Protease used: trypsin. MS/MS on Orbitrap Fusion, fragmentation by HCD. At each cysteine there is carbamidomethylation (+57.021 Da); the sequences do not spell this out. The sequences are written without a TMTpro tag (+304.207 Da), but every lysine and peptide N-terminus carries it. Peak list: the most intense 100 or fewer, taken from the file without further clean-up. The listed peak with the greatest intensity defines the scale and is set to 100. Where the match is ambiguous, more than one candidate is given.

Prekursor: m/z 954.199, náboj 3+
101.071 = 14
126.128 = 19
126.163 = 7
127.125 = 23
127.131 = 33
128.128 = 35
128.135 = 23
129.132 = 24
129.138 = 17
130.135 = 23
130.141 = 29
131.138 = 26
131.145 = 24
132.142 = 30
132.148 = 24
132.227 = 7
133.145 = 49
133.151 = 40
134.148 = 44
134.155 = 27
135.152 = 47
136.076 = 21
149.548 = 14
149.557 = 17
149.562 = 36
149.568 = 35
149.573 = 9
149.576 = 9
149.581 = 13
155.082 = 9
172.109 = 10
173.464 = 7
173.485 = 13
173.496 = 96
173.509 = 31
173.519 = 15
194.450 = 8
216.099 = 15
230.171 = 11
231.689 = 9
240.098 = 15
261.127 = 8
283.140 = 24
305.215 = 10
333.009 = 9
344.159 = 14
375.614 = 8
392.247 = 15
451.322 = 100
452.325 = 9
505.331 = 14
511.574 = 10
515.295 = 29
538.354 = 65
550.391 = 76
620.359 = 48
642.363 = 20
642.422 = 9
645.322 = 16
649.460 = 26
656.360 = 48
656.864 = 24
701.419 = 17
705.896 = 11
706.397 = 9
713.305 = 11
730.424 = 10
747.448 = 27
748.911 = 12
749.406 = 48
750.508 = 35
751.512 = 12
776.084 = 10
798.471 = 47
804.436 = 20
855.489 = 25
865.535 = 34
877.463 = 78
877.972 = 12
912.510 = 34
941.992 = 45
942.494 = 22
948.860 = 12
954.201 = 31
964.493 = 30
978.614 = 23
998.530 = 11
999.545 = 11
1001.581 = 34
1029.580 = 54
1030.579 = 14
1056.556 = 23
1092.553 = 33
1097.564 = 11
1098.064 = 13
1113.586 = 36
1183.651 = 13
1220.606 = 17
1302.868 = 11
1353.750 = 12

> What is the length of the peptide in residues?
The peptide has 22 residues.

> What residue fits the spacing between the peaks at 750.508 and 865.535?
The gap equals 115.027 and corresponds to aspartate (D), which has a residue mass of 115.027.

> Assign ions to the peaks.
imm. Q = 101.071, reporter ion = 126.128, reporter ion = 127.125, reporter ion = 127.131, reporter ion = 128.128, reporter ion = 128.135, reporter ion = 129.132, reporter ion = 129.138, reporter ion = 130.135, reporter ion = 130.141, reporter ion = 131.138, reporter ion = 131.145, reporter ion = 132.142, reporter ion = 132.148, reporter ion = 133.145, reporter ion = 133.151, reporter ion = 134.148, reporter ion = 134.155, reporter ion = 135.152, int(PGQ) = 283.140, tag ion = 305.215, int(SQQ) = 344.159, y1 = 451.322, y1 isotope = 452.325, b8^2+ = 515.295, y2 = 550.391, y3 = 649.460, b11^2+ = 656.360, b11^2+ isotope = 656.864, b12^2+ = 705.896, b12^2+ isotope = 706.397, b5-NH3 = 730.424, b5 = 747.448, b13^2+ = 749.406, y4 = 750.508, y4 isotope = 751.512, b14-H2O^2+ = 804.436, y5 = 865.535, b15^2+ = 877.463, b15^2+ isotope = 877.972, b16^2+ = 941.992, b16^2+ isotope = 942.494, parent^3+ = 954.201, y6 = 978.614, b17^2+ = 998.530, a8 = 1001.581, b8 = 1029.580, b8 isotope = 1030.579, b19-H2O^2+ = 1097.564, b19-H2O^2+ isotope = 1098.064, b10 = 1183.651

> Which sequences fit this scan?
RGAGTPGQPGQVSQQELDTVVK
Conf.: 99%

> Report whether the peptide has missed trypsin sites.
The enzyme failed to cut after R1, giving a count of 1.

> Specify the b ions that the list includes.
b5, b8, b10, b11, b12, b13, b15, b16 and b17.